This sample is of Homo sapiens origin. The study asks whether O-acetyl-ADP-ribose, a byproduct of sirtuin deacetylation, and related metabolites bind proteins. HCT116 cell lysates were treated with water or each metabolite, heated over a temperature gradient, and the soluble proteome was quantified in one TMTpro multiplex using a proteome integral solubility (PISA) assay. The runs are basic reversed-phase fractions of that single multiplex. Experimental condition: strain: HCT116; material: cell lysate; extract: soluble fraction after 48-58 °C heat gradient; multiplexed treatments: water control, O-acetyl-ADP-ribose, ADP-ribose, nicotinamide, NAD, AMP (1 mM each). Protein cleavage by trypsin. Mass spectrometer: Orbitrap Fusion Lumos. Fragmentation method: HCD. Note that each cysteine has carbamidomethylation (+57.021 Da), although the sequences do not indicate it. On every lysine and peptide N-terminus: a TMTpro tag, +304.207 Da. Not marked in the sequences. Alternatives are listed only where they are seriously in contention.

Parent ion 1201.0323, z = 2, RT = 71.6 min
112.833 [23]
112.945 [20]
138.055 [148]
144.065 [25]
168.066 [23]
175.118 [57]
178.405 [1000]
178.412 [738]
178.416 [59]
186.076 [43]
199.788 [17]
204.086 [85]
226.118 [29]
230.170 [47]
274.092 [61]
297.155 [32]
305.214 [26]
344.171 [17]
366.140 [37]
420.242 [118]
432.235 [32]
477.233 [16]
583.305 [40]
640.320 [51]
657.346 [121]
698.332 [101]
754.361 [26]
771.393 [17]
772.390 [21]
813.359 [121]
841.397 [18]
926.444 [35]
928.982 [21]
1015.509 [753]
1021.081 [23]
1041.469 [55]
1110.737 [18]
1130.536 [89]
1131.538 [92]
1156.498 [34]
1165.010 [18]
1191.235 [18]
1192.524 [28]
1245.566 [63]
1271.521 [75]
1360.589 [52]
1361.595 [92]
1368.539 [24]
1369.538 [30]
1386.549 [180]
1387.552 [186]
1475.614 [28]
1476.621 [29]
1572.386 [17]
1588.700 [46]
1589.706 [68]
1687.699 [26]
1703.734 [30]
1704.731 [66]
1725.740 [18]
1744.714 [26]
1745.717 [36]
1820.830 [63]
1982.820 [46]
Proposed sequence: DYDDIDDDDPFNPQAWR (confidence 0.99)
Calculated mass: 2400.0467 Da | Precursor mass error: +1.4 ppm | Bond coverage: 13 of 16 | From protein: Protein tweety homolog 2 (TTYH2, Q9BSA4) | Position in protein: 423-439 | Species: Homo sapiens | Order not fixed by the main ion series: P10-F11, P13-Q14, A15-W16
Peak assignments: 1015.509 [y8] | 1387.552 [b9 iso1] | 1386.549 [b9] | 813.359 [b4] | 657.346 [y5] | 420.242 [b1] | 698.332 [b3] | 1131.538 [y9 iso1] | 1130.536 [y9] | 1271.521 [b8] | 1589.706 [y13 iso1] | 1245.566 [y10] | 175.118 [y1] | 1041.469 [b6] | 1360.589 [y11] | 640.320 [y5-NH3] | 1588.700 [y13] | 583.305 [b2] | 1745.717 [b12 iso1] | 926.444 [b5] | 1156.498 [b7] | 432.235 [y3] | 297.155 [int PQA] | 1369.538 [b9-H2O iso1] | 1703.734 [y14] | 1476.621 [y12 iso1] | 1475.614 [y12] | 1192.524 [precursor-NH3 2+] | 754.361 [y6-NH3] | 305.214 [intact tag] | 1744.714 [b12] | 1368.539 [b9-H2O] | 771.393 [y6] | 344.171 [y2-NH3]